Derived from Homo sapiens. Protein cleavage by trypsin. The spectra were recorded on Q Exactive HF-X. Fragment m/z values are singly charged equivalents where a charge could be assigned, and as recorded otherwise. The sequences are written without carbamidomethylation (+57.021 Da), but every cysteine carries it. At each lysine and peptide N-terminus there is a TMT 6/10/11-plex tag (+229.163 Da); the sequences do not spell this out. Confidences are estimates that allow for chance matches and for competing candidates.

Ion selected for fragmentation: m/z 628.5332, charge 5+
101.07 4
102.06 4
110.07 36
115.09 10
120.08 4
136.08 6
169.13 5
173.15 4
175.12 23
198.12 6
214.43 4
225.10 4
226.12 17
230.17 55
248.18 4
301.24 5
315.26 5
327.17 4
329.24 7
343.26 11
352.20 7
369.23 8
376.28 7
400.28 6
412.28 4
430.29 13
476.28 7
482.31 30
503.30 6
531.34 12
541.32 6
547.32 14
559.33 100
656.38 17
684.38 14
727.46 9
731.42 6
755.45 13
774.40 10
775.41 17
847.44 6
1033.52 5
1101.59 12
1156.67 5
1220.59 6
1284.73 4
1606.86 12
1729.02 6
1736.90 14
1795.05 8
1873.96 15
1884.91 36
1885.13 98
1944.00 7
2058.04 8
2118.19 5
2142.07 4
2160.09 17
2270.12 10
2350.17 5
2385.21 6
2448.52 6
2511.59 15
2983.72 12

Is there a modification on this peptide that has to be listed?
The answer is no.

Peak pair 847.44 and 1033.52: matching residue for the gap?
The interval measures 186.08 and matches tryptophan (W), residue mass 186.08.

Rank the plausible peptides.
1) LSEPVPQTNAHESKEWYHASLTR 99%

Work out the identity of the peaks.
101.07 Q immonium, 102.06 E immonium, 110.07 H immonium, 136.08 Y immonium, 175.12 y1, 230.17 whole tag, 315.26 a1, 327.17 int. PQT, 343.26 b1, 412.28 b2-H2O, 430.29 b2, 476.28 y4, 531.34 a3, 541.32 b3-H2O, 547.32 y5, 559.33 b3, 656.38 b4, 684.38 y6, 727.46 a5, 755.45 b5, 847.44 y7, 1033.52 y8, 1606.86 y11, 1944.00 y14, 2058.04 y15, 2142.07 y16-NH3, 2270.12 y17-NH3

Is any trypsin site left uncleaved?
1: after K14.